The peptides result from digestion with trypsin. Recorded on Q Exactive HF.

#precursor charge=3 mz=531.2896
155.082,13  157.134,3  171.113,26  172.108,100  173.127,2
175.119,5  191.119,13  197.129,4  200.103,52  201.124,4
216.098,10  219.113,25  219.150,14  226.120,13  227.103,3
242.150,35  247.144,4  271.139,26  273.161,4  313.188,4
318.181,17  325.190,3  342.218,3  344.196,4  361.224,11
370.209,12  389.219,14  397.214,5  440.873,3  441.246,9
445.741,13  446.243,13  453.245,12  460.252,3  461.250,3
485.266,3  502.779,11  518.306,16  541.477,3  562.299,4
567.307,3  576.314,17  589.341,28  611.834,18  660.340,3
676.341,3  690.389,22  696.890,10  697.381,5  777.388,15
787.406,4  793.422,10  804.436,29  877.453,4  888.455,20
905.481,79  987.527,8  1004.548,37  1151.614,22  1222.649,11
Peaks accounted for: {"518.306": "y4", "589.341": "y5", "690.389": "y6", "804.436": "y7", "905.481": "y8", "453.245": "y8++", "1004.548": "y9", "502.779": "y9++", "1151.614": "y10", "576.314": "y10++", "1222.649": "y11", "611.834": "y11++", "696.890": "y13++", "200.103": "b2", "271.139": "b3", "370.209": "b4", "441.246": "b5", "787.406": "y7-NH3", "888.455": "y8-NH3", "987.527": "y9-NH3", "567.307": "y10-H2O++", "172.108": "a2", "171.113": "int. AV", "173.127": "int. VT-CO", "191.119": "int. AF-CO", "201.124": "int. VT", "216.098": "int. TN", "219.113": "int. AF", "219.150": "int. FV-CO", "242.150": "int. AAV", "247.144": "int. FV", "313.188": "int. AAVA", "318.181": "int. VAF", "389.219": "int. AVAF"}
Leading candidate: [Carbamidomethyl]-AAAVAFVTNTASQRK 0.70
Precursor neutral mass: 1590.847 Da